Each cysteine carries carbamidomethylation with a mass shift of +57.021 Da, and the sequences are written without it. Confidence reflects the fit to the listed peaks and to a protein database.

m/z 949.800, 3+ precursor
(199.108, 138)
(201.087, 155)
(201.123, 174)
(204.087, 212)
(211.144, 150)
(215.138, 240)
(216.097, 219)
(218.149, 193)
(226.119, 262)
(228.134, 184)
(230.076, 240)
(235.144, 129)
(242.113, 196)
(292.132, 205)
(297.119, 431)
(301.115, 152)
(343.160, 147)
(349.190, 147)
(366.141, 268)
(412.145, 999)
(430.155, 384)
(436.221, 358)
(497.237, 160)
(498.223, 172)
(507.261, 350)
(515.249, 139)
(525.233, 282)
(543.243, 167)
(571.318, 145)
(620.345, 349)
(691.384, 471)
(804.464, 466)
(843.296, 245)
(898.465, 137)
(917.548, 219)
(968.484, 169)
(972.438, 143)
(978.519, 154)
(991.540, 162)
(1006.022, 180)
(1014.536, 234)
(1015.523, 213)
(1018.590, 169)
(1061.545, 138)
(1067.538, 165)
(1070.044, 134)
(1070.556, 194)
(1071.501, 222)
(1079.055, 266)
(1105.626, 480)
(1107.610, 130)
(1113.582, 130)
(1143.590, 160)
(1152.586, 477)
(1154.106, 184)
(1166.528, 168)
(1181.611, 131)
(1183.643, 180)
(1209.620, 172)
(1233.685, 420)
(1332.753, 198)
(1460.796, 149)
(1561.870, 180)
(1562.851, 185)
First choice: EANDLFENTNHTQVQSTLLALASMAK isolated at M+1 [fair]
Annotated peaks: b4-H2O = 412.145 | y11 = 1105.626 | y21^2 = 1152.586 | y7 = 691.384 | y8 = 804.464 | b3-H2O = 297.119 | y12 = 1233.685 | b4 = 430.155 | y4 = 436.221 | y5 = 507.261 | y6 = 620.345 | b5-H2O = 525.233 | y20^2 = 1079.055 | internal TL = 215.138 | internal ND = 230.076 | y19^2 = 1014.536 | internal NT = 216.097 | y9 = 917.548 | y13 = 1332.753 | y2 = 218.149 | internal QV = 228.134 | y15 = 1561.870 | y19-NH3^2 = 1006.022 | y2-NH3 = 201.123 | y10 = 1018.590 | b5 = 543.243 | y21-H2O^2 = 1143.590 | b2 = 201.087 | internal AND = 301.115 | y14 = 1460.796 | internal NDL = 343.160 | y3 = 349.190 | a5 = 515.249 | y17-NH3^2 = 898.465 | y20-H2O^2 = 1070.044

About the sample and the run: Species: Homo sapiens. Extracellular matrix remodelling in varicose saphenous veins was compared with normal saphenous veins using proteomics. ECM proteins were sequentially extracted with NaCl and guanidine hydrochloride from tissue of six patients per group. Fragmentation by HCD.